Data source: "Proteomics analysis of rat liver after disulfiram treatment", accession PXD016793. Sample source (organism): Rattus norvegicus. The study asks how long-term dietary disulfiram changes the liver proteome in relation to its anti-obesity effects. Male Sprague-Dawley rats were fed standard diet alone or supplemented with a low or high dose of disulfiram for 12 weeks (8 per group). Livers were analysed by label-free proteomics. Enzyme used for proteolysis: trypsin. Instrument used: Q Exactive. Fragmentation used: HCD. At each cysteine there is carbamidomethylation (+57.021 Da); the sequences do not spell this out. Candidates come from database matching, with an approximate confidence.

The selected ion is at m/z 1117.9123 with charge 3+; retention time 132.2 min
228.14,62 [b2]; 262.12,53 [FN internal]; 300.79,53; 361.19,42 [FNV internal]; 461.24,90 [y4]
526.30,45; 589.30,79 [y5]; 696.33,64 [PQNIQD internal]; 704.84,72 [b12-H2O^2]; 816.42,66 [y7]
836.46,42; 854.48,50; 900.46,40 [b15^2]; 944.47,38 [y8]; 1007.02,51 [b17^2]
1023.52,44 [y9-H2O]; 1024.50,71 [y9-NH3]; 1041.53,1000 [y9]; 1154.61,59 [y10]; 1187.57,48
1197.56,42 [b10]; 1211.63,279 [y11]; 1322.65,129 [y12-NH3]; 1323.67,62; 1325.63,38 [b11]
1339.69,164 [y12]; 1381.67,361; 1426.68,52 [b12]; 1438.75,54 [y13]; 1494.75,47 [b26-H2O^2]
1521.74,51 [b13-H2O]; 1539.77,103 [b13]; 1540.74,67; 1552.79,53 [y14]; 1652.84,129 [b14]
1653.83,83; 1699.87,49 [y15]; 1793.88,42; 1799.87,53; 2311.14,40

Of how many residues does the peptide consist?
It has 29 residues.

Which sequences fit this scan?
NLTQQLHTTCQTLLFNVQGLPQNIQDQAK, 99%

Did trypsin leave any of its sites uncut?
No.

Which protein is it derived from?
Perilipin (Plin2, A0A8I6AJ35), residues 344 to 372; the same sequence is also encoded elsewhere (other genes: 1).

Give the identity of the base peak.
mz=1041.53; ion=y9; description=the last 9 residues (PQNIQDQAK), charge 1+

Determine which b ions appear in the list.
b2, b10, b11, b12, b13, b14, b15 and b17.